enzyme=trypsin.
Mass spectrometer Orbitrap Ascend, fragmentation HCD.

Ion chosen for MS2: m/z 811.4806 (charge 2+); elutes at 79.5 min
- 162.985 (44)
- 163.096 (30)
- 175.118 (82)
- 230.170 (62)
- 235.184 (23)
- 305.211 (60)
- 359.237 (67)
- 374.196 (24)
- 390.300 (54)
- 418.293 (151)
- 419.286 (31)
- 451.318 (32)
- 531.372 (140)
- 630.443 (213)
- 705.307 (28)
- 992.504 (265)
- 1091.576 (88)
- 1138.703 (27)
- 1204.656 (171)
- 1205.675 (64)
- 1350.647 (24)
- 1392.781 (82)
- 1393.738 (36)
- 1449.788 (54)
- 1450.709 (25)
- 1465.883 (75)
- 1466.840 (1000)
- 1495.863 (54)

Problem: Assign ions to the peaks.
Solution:
175.118  y1
359.237  y3
992.504  y8
1091.576  y9
1204.656  y10
418.293  b1
531.372  b2
630.443  b3
390.300  a1
305.211  whole tag

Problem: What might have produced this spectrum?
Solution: (tmtpro)-LLVPYLMEAIR [99%]